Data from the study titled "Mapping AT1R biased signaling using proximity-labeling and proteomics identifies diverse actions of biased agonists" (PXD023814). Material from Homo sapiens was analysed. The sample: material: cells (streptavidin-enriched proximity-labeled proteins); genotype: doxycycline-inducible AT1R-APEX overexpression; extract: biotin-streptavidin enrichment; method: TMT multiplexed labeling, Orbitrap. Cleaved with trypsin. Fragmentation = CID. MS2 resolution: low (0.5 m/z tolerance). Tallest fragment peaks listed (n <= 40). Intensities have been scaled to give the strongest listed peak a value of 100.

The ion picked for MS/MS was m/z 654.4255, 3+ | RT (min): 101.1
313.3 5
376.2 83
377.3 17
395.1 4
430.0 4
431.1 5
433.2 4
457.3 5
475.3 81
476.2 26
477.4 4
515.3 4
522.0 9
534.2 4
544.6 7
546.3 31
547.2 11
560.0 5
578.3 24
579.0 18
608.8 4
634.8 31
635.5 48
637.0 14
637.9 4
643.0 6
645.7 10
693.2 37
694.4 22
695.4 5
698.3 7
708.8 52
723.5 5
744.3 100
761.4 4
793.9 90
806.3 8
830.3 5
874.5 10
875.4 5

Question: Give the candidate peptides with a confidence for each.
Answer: [+229.1629]-ATVFLLPALIFAVK[+229.1629] - 0.99

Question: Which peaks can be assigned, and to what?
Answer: 744.3: b_12^2+; 793.9: b_13^2+; 376.2: y_1; 475.3: y_2; 708.8: b_11^2+; 634.8: b_10^2+; 546.3: y_3; 476.2: y_2 isotope; 578.3: b_9^2+; 377.3: y_1 isotope; 547.2: y_3 isotope; 874.5: b_6; 522.0: b_8^2+; 806.3: y_5; 457.3: y_2-18; 875.4: b_6 isotope; 761.4: b_5

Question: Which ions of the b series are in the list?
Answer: b5, b6, b8, b9, b10, b11, b12 and b13.

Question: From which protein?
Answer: Prominin-1 (PROM1, O43490), residues 801 to 814.